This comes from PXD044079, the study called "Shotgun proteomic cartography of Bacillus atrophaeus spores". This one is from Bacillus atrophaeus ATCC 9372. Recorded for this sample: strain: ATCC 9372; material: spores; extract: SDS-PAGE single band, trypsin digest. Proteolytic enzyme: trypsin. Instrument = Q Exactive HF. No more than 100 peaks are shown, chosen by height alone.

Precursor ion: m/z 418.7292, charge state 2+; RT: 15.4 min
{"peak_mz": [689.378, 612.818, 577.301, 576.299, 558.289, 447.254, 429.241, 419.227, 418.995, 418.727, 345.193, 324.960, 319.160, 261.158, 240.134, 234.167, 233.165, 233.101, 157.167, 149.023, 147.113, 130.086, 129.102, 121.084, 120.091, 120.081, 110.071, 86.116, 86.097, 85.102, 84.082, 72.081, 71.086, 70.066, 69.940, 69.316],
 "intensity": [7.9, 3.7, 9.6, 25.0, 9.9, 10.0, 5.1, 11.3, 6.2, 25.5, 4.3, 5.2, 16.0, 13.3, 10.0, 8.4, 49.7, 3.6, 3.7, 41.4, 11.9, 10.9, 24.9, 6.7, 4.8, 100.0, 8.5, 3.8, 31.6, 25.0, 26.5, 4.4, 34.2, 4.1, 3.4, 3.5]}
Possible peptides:
1. FLEKGDK 99%
Molecular formula: C38H61N9O12 | Calculated monoisotopic mass: 835.4440 Da | Precursor error: -0.1 ppm | Bonds covered: 5 of 6 | Protein match: Translation initiation factor IF-3 (infC, A0ABN3ZDV7) | Location: 104-110 | Precursor neutral mass: 835.444 Da | Order not fixed by the main ion series: G5-D6
Fragment matches: 84.082 = imm. K-NH3, 86.097 = imm. L/I, 120.081 = imm. F, 121.084 = imm. F M+1, 129.102 = y_1-H2O+, 130.086 = y_1-NH3+, 147.113 = y_1+, 233.165 = a_2+, 234.167 = a_2+ M+1, 261.158 = b_2+, 319.160 = y_3+, 345.193 = y_6++, 418.727 = precursor++, 419.227 = precursor++ M+1, 429.241 = y_4-H2O+, 447.254 = y_4+, 558.289 = b_5-NH3+, 576.299 = y_5+, 577.301 = y_5+ M+1, 689.378 = y_6+